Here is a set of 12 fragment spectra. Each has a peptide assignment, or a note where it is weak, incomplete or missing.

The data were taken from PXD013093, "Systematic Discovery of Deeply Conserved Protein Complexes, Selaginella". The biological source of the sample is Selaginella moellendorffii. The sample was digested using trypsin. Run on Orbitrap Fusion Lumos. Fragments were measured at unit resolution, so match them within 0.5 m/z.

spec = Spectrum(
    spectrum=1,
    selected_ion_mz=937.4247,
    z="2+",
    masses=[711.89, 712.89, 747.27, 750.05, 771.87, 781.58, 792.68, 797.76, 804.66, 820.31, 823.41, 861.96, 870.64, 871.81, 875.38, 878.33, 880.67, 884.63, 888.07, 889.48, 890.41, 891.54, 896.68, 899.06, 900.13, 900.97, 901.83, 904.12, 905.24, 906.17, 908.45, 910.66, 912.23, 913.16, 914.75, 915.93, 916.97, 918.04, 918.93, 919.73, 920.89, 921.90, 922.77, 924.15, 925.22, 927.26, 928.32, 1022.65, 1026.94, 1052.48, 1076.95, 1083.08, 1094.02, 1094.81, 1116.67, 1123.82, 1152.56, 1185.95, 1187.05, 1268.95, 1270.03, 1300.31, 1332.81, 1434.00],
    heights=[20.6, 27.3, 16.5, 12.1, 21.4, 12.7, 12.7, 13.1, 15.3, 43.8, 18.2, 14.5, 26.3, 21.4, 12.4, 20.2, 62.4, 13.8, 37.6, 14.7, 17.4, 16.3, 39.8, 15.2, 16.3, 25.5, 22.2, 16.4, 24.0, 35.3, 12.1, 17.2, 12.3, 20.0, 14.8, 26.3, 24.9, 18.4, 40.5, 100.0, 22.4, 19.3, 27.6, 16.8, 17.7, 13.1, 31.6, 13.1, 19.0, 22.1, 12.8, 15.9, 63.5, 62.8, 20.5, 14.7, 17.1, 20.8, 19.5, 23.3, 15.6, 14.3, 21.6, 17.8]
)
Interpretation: NPQTTM(+15.99)YW(+31.99)SSVNLER
Estimated confidence: less likely, 35%
Lower-ranked matches: something else (more likely than not, 65%)
Observed mass: 1872.835 Da
Peaks accounted for:
1022.65 → y8
880.67 → y14^2
1052.48 → b8-H2O
928.32 → prec-H2O^2

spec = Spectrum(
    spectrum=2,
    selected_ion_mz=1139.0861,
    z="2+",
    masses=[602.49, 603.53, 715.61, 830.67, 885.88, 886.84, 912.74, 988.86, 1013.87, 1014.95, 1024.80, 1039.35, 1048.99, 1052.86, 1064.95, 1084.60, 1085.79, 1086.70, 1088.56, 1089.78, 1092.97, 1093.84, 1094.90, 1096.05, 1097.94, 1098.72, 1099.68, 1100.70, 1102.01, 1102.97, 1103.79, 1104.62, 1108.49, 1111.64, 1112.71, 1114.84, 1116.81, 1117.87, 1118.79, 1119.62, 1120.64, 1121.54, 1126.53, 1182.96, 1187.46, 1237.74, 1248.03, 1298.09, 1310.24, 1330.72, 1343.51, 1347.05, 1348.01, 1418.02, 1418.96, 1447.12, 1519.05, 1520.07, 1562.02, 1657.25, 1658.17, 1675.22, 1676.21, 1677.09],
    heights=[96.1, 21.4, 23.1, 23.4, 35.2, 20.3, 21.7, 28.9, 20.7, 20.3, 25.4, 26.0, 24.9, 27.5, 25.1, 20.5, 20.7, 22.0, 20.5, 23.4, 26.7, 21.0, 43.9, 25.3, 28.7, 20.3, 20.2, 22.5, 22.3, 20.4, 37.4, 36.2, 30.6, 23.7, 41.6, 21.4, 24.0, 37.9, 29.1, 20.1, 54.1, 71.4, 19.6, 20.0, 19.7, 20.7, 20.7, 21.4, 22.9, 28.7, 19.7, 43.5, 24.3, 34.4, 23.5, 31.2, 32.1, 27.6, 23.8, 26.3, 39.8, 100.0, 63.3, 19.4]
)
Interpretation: VATLLLFTANEDSADLPTQEK at M+1
Estimated confidence: more likely than not, 70%
Lower-ranked matches: something else (less likely, 30%)
Observed mass: 2276.158 Da (M+1 peak)
Peaks accounted for:
602.49 → y5
715.61 → y6
830.67 → y7
988.86 → y9
1103.79 → y10
1347.05 → y12
1418.02 → y13
1519.05 → y14
1447.12 → b14
1562.02 → b15
1675.22 → b16
1085.79 → y10-H2O
912.74 → b9-H2O
1657.25 → b16-H2O
1658.17 → b16-NH3
603.53 → y5 M+1
1348.01 → y12 M+1
1418.96 → y13 M+1
1520.07 → y14 M+1
1676.21 → b16 M+1

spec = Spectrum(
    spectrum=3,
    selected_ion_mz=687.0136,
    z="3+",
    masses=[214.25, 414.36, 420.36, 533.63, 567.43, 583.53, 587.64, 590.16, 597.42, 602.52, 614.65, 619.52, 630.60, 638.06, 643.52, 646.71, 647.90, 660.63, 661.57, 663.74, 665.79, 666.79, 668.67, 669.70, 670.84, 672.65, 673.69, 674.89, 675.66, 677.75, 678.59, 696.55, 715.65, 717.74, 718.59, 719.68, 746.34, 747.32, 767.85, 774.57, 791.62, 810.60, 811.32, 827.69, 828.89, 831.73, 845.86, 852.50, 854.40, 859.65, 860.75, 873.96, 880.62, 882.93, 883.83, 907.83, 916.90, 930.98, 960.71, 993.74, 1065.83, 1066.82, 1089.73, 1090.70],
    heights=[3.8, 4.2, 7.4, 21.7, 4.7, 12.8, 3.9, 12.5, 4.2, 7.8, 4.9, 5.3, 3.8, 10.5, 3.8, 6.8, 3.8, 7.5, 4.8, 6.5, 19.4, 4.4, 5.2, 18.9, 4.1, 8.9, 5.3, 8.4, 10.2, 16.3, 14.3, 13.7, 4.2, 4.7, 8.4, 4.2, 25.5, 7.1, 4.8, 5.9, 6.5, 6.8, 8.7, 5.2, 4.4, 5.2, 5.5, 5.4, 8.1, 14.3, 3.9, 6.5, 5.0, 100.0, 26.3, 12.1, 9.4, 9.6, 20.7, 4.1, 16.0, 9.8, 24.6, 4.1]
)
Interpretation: FM(+15.99)GSEGAALLPHIVWSNGR at M+1
Estimated confidence: highly likely, 90%
Lower-ranked matches: FM(+15.99)GSEGAALLPHIVWSN(+0.98)GR (less likely, 5%)
Explained intensity: 41%; Bond coverage: 12 of 18; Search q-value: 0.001; Observed mass: 2058.019 Da (M+1 peak)
Peaks accounted for, assuming the first:
619.52 → y5
718.59 → y6
831.73 → y7
1065.83 → y9
533.63 → y9^2
590.16 → y10^2
646.71 → y11^2
717.74 → y13^2
746.34 → y14^2
810.60 → y15^2
854.40 → y16^2
882.93 → y17^2
696.55 → b7
880.62 → b9
993.74 → b10
614.65 → b12^2
602.52 → y5-NH3
719.68 → y6 M+1
1066.82 → y9 M+1

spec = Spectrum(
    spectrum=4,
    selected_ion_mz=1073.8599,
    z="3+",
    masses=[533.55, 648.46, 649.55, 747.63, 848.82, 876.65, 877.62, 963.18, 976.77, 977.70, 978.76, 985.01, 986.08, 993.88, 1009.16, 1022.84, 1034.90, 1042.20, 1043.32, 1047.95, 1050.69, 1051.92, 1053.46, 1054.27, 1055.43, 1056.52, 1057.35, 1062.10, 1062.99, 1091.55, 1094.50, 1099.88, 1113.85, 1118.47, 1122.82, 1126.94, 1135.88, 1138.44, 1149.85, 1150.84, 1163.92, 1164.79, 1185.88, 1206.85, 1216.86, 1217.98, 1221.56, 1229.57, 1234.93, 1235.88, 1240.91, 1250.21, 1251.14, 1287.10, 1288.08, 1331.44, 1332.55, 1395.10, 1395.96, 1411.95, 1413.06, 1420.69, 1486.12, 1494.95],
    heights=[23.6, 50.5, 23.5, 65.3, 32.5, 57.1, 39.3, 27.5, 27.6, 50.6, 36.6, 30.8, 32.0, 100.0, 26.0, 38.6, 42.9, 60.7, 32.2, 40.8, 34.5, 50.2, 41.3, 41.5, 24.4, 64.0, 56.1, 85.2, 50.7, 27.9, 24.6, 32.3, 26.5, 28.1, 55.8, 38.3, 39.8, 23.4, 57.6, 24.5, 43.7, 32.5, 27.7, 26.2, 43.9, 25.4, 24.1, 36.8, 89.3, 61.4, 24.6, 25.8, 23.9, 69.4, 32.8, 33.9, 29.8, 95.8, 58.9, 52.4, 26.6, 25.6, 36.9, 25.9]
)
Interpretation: LTGSTVYQTALVDQW(+31.99)IDFATTEVDTSLGR
Estimated confidence: less likely, 35%
Lower-ranked matches: something else (more likely than not, 65%)
Observed mass: 3218.558 Da
Peaks accounted for:
533.55 → y5
648.46 → y6
747.63 → y7
876.65 → y8
977.70 → y9
1149.85 → y11
1411.95 → y13
993.88 → y17^2
1099.88 → y19^2
1185.88 → y21^2
1331.44 → y23^2
1022.84 → b10
1234.93 → b12
848.82 → b15^2
1287.10 → b23^2
1395.10 → b25^2
1240.91 → y22-H2O^2
1163.92 → b21-H2O^2
1206.85 → a12
649.55 → y6 M+1
877.62 → y8 M+1
978.76 → y9 M+1
1150.84 → y11 M+1
1235.88 → b12 M+1
1413.06 → y13 M+1

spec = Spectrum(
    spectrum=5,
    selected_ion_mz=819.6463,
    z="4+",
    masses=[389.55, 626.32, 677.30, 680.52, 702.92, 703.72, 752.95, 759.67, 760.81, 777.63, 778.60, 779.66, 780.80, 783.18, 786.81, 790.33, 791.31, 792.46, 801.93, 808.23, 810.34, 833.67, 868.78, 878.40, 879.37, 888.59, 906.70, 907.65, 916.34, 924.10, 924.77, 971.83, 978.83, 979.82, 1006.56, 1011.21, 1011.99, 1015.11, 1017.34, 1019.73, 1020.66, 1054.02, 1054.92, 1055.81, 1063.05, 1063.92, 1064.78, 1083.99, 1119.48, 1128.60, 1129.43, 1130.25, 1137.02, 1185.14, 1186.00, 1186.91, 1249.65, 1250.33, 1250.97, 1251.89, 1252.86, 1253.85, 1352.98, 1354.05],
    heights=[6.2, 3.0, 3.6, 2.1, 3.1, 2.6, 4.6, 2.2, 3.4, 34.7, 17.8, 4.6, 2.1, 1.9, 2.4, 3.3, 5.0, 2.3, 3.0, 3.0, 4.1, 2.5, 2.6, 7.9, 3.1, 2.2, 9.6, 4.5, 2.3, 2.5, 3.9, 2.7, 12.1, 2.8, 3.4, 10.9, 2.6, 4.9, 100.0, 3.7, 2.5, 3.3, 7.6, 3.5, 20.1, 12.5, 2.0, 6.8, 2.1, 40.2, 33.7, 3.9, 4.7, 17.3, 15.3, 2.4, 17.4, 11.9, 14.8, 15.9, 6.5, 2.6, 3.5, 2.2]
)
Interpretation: LIDYGFHAPTMSWPVHGTLMIEPTESESK at M+2
Estimated confidence: more likely than not, 70%
Lower-ranked matches: something else (less likely, 30%)
Observed mass: 3274.556 Da (M+2 peak)
Peaks accounted for:
777.63 → y7
906.70 → y8
778.60 → y7 M+1
907.65 → y8 M+1

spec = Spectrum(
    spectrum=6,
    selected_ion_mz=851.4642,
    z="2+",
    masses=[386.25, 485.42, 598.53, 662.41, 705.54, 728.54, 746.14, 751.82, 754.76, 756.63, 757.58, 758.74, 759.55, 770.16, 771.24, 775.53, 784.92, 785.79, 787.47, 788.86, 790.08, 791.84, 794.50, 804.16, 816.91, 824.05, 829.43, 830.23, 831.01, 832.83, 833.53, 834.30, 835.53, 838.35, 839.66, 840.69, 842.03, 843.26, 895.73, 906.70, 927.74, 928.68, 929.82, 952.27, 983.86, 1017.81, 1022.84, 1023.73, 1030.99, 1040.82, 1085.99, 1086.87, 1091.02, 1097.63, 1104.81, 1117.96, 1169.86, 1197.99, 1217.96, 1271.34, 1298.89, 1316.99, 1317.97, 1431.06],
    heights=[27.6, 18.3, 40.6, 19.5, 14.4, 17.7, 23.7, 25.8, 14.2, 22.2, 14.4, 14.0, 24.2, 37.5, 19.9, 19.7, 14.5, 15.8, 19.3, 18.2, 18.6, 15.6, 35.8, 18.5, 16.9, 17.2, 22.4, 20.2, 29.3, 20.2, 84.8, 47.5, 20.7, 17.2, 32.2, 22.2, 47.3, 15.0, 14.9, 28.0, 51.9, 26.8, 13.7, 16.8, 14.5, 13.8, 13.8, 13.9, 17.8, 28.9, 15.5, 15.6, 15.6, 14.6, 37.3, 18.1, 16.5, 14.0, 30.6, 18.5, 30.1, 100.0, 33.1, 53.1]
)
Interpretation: GTIEW(+3.99)AISELIVNPR
Estimated confidence: about even, 55%
Lower-ranked matches: something else (about even, 45%)
Observed mass: 1700.914 Da
Peaks accounted for:
386.25 → y3
485.42 → y4
598.53 → y5
927.74 → y8
1040.82 → y9
1431.06 → y12
662.41 → b6
775.53 → b7
1104.81 → b10
1217.96 → b11
1316.99 → b12
1022.84 → y9-H2O
1023.73 → y9-NH3
1086.87 → b10-H2O
1298.89 → b12-H2O
842.03 → prec-H2O^2
928.68 → y8 M+1
1317.97 → b12 M+1

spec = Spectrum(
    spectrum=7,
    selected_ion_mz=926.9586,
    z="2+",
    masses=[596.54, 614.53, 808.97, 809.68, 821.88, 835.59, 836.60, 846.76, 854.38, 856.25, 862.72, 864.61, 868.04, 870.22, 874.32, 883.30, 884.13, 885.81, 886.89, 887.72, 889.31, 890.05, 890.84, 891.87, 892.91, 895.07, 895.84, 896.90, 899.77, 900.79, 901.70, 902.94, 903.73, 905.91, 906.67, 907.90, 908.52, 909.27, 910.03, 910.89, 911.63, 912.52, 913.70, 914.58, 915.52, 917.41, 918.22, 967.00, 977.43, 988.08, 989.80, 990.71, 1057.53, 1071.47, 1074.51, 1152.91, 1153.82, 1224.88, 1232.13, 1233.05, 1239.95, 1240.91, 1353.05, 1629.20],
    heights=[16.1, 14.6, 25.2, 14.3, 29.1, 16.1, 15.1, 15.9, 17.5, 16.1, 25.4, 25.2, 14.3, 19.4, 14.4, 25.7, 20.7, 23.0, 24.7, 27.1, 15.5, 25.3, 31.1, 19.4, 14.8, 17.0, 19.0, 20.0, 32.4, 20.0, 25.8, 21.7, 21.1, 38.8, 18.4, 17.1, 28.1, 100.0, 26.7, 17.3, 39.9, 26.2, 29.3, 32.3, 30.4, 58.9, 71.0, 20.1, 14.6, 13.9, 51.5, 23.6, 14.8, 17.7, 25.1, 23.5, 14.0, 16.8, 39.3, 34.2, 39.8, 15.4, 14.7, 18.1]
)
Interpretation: HSEFISYPISVW(+31.99)VEK
Estimated confidence: more likely than not, 80%
Lower-ranked matches: something else (less likely, 20%)
Observed mass: 1851.903 Da
Peaks accounted for:
989.80 → y8
1152.91 → y9
1239.95 → y10
1353.05 → y11
1629.20 → y13
614.53 → b5
864.61 → b7
596.54 → b5-H2O
918.22 → prec-H2O^2
990.71 → y8 M+1
1153.82 → y9 M+1
1240.91 → y10 M+1

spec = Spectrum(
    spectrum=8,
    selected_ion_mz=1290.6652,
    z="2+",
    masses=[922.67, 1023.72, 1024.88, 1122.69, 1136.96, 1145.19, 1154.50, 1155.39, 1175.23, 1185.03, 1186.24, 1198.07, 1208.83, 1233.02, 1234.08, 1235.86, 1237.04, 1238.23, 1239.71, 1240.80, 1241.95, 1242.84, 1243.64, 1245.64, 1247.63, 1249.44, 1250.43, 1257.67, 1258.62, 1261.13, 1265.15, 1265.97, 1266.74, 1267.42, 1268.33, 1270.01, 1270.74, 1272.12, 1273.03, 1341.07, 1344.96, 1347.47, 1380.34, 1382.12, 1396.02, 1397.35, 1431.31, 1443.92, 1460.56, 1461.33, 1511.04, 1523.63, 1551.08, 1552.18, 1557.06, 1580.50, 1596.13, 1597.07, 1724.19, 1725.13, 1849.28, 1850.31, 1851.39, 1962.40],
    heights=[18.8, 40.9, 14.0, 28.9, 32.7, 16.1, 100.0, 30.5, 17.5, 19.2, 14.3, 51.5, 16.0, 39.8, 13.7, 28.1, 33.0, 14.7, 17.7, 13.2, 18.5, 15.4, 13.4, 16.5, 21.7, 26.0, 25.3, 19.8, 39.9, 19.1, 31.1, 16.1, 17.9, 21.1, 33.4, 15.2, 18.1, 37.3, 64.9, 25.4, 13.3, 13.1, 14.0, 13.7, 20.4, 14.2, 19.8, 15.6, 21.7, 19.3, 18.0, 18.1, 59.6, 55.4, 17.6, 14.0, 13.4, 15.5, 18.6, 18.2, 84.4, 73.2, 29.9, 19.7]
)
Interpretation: NASPTM(+15.99)LPSNPLGFITTGLFSAQAK at M+1
Estimated confidence: more likely than not, 70%
Lower-ranked matches: something else (less likely, 30%)
Observed mass: 2579.316 Da (M+1 peak)
Peaks accounted for:
922.67 → y9
1023.72 → y10
1136.96 → y11
1341.07 → y13
1551.08 → y15
1849.28 → y18
1962.40 → y19
1154.50 → y22^2
1198.07 → y23^2
1239.71 → b12
1443.92 → b14
1557.06 → b15
1024.88 → y10 M+1
1240.80 → b12 M+1
1552.18 → y15 M+1
1850.31 → y18 M+1

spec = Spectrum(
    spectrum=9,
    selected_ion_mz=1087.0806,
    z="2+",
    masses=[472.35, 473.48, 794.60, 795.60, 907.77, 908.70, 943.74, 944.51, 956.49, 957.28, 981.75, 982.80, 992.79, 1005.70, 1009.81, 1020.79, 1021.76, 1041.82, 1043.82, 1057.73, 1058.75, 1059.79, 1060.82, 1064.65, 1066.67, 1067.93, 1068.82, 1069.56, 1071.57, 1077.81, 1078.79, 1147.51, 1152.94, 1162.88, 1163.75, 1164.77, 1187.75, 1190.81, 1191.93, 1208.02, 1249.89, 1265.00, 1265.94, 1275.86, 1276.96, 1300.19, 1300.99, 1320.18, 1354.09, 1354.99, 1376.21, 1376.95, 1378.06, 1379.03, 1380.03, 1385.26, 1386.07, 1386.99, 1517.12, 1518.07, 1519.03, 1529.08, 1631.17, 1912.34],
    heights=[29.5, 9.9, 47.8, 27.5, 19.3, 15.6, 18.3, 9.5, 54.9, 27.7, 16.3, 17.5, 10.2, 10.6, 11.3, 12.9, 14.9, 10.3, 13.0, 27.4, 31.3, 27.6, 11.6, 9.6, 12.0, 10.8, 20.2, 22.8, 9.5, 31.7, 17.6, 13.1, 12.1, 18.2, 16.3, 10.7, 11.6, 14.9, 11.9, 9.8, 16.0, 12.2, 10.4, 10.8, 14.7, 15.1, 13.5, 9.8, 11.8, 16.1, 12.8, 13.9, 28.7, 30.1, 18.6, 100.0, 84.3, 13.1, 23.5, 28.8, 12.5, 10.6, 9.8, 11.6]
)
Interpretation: M(+15.99)IPALIYYLGLLGEDFQAK at M+2
Estimated confidence: more likely than not, 80%
Lower-ranked matches: something else (less likely, 20%)
Observed mass: 2172.147 Da (M+2 peak)
Peaks accounted for:
794.60 → y7
1020.79 → y9
1077.81 → y10
1190.81 → y11
1517.12 → y13
956.49 → y17^2
981.75 → b8
1265.00 → b11
1378.06 → b12
907.77 → y8 or y16^2
795.60 → y7 M+1
1078.79 → y10 M+1
1191.93 → y11 M+1
1265.94 → b11 M+1
1379.03 → b12 M+1

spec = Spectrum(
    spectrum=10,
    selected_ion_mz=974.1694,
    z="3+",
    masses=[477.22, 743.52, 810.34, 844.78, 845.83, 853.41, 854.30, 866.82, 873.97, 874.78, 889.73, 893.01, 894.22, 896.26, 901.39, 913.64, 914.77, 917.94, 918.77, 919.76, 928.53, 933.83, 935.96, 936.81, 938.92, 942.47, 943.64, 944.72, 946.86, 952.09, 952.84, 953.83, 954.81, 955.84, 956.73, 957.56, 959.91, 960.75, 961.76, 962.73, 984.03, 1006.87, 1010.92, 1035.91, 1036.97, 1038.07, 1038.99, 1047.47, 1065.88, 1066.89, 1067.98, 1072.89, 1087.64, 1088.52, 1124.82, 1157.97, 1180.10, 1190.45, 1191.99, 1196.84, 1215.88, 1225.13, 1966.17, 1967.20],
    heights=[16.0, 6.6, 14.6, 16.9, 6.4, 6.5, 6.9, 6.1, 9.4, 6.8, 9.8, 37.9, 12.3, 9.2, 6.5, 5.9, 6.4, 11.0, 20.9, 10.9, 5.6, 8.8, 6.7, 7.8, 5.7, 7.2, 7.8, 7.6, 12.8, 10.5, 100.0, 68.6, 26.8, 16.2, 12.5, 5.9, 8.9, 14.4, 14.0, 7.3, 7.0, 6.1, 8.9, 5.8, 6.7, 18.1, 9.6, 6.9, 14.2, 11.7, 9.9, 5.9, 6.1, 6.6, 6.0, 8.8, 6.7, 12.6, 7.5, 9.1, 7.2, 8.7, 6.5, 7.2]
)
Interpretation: NGDAESAMLASWVSQASFLPPGLTVAVAK at M+3
Estimated confidence: about even, 60%
Lower-ranked matches: something else (about even, 40%)
Observed mass: 2919.486 Da (M+3 peak)
Peaks accounted for:
952.84 → y10
477.22 → y10^2
1065.88 → y11
889.73 → b9
960.75 → b10
1047.47 → b11
810.34 → b16^2
1966.17 → b19
942.47 → b10-H2O
943.64 → b10-NH3
844.78 → b17-H2O^2
953.83 → y10 M+1
1066.89 → y11 M+1
1967.20 → b19 M+1

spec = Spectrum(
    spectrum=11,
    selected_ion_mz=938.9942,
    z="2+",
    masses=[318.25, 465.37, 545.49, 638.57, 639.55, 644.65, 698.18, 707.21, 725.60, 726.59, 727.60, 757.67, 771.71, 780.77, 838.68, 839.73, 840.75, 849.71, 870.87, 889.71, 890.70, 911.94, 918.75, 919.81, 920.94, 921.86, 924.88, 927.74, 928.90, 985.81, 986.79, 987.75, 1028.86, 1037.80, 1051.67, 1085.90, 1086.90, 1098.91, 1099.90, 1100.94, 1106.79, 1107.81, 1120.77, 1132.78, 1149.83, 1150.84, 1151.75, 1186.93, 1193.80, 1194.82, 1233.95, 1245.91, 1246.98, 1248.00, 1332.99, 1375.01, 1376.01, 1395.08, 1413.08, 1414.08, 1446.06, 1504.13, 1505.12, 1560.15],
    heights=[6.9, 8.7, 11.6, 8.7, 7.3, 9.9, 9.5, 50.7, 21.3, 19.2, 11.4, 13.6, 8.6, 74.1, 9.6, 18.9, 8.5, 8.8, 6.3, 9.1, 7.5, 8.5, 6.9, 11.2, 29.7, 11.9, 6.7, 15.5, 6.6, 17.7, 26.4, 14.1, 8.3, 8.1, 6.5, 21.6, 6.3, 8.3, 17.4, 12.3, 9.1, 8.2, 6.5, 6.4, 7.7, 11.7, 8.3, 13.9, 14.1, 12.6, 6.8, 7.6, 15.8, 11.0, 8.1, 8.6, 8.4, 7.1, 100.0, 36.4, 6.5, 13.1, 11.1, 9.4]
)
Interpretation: W(+31.99)VFPETGTGIIVLAEGR
Estimated confidence: highly likely, 90%
Error: +0.4 ppm; Explained intensity: 48%; Bond coverage: 11 of 16; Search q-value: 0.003; Observed mass: 1875.974 Da
Peaks accounted for:
545.49 → y5
644.65 → y6
757.67 → y7
870.87 → y8
927.74 → y9
1028.86 → y10
1085.90 → y11
1186.93 → y12
1413.08 → y14
707.21 → y14^2
1560.15 → y15
780.77 → y15^2
318.25 → b2
465.37 → b3
849.71 → b7
1120.77 → b10
1233.95 → b11
1332.99 → b12
1446.06 → b13
1395.08 → y14-H2O
928.90 → y9 M+1
1086.90 → y11 M+1
1414.08 → y14 M+1

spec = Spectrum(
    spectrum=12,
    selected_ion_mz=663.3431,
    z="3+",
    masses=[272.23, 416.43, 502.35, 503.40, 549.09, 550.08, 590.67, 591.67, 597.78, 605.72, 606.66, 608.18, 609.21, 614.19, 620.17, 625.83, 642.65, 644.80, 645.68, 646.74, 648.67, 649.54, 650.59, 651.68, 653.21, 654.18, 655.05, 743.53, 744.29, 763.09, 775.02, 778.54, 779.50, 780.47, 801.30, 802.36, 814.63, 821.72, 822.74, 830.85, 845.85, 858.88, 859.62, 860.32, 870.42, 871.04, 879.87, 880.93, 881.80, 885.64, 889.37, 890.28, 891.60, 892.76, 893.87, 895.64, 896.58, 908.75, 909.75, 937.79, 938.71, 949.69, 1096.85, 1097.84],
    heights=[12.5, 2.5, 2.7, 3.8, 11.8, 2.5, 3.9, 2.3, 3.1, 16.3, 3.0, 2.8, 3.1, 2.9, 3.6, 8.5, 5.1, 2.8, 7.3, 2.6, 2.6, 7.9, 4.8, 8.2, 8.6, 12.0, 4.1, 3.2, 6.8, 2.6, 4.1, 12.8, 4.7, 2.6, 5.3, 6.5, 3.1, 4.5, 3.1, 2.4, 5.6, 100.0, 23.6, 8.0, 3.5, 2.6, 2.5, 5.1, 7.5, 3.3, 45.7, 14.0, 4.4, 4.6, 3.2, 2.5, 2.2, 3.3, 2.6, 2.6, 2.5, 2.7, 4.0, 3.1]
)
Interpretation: LPPRPPGYAFIEFDDPR at M+1
Estimated confidence: almost certain, 99%
Explained intensity: 49%; Bond coverage: 8 of 16; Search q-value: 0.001; Observed mass: 1987.007 Da (M+1 peak)
Peaks accounted for:
272.23 → y2
502.35 → y4
649.54 → y5
778.54 → y6
891.60 → y7
889.37 → y15^2
937.79 → y16^2
949.69 → b9
1096.85 → b10
549.09 → b10^2
605.72 → b11^2
858.88 → b15^2
779.50 → y6 M+1
1097.84 → b10 M+1